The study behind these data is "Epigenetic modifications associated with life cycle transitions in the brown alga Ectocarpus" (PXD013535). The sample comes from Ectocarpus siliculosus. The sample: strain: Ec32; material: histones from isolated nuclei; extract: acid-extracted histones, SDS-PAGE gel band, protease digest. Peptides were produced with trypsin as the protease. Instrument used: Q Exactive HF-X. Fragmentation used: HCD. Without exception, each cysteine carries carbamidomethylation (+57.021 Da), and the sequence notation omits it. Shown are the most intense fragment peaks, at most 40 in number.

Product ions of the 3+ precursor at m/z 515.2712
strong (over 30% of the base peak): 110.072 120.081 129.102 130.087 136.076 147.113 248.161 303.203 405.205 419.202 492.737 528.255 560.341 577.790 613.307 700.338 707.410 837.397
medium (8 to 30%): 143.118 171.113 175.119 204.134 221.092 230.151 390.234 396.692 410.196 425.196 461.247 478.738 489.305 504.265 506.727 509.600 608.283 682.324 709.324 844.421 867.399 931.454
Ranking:
* NNDRVTHFAVAATK, 0.99
PTMs: none
Molecular formula: C66H106N22O21
Monoisotopic mass: 1542.7903 Da
Precursor error: +1.0 ppm
Observed mass: 1542.792 Da
Order not shown by the fragments: N1-T6
Explained peaks: 110.072 imm(H), 120.081 imm(F), 129.102 y1-H2O, 130.087 y1-NH3, 143.118 int AV-CO, 147.113 y1, 171.113 int AV, 230.151 y2-H2O, 248.161 y2, 390.234 y4, 410.196 b7-H2O^2, 419.202 b7^2, 489.305 y5, 492.737 b8^2, 509.600 p-NH3^3, 528.255 b9^2, 560.341 y6, 577.790 b10^2, 613.307 b11^2, 682.324 b6-H2O, 700.338 b6, 707.410 y7, 837.397 b7